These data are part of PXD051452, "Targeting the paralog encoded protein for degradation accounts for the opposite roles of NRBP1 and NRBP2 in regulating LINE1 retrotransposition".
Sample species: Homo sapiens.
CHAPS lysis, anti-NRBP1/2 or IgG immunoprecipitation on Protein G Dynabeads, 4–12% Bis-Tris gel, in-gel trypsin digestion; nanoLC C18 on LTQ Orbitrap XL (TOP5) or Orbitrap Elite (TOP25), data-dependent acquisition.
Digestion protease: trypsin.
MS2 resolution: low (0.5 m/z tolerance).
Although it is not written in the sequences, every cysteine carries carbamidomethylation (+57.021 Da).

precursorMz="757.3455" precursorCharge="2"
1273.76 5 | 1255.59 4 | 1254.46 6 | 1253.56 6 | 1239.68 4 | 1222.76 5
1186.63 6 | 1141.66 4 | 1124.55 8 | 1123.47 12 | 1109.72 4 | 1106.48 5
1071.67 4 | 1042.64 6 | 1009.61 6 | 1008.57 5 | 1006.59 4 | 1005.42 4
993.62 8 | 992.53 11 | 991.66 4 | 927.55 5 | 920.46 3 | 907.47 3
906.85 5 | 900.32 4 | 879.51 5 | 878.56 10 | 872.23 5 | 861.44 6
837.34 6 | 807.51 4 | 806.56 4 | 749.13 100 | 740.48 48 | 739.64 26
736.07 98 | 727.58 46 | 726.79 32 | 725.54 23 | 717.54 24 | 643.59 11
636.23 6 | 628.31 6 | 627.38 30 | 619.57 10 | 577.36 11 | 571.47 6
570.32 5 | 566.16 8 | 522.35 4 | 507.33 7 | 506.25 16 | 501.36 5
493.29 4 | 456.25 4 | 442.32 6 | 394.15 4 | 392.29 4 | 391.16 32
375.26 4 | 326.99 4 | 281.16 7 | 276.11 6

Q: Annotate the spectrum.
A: 391.16 -> y3 +PM[+15.9949]K; 506.25 -> y4 +D; 577.36 -> y5 +A; 878.56 -> y8 +GLM; 992.53 -> y9 +N; 570.32 -> y10^2+ +M[+15.9949]; 1253.56 -> y11 +N; 627.38 -> y11^2+; 375.26 -> b3 +FIN; 522.35 -> b4 +M[+15.9949]; 636.23 -> b5 +N; 806.56 -> b7 +GL; 1008.57 -> b9 +MA; 1123.47 -> b10 +D; 276.11 -> y2-H2O; 861.44 -> y8-NH3; 920.46 -> b8-NH3; 1106.48 -> b10-NH3; 392.29 -> y3 iso1; 507.33 -> y4 iso1; 879.51 -> y8 iso1; 993.62 -> y9 iso1; 1124.55 -> b10 iso1; 1254.46 -> y11 iso1

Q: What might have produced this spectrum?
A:
- FINM[+15.9949]NGLMADPM[+15.9949]K (prob. 0.99)

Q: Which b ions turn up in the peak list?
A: b3, b4, b5, b7, b9 and b10.